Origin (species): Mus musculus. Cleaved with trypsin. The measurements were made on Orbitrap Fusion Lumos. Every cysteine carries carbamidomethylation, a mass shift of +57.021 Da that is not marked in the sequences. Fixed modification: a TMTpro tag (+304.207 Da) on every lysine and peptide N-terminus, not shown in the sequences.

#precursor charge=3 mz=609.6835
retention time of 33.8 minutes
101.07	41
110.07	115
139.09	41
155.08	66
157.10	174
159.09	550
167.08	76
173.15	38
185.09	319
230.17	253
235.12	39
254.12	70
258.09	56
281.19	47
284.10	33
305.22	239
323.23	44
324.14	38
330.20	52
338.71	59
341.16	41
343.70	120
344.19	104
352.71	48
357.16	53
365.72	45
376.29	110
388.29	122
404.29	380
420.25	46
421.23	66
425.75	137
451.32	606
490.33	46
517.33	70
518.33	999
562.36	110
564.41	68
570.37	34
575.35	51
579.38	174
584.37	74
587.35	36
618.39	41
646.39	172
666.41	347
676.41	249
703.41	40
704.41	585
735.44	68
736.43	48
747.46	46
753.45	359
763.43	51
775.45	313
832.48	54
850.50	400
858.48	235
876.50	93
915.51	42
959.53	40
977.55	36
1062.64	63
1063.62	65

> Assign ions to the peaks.
451.32 y(1) | 579.38 y(2) | 666.41 y(3) | 753.45 y(4) | 850.50 y(5) | 425.75 y(5)^2+ | 404.29 b(1) | 518.33 b(2) | 704.41 b(3) | 775.45 b(4) | 876.50 b(5) | 562.36 y(2)-NH3 | 735.44 y(4)-H2O | 858.48 b(5)-H2O | 959.53 b(6)-H2O | 376.29 a(1) | 490.33 a(2) | 676.41 a(3) | 157.10 PS-CO internal | 167.08 PS-H2O internal | 185.09 PS internal | 101.07 imm Q | 159.09 imm W | 305.22 intact tag

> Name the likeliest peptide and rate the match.
VNWATTPSSQK (99%)

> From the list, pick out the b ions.
b1, b2, b3, b4 and b5.

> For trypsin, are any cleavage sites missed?
None were missed.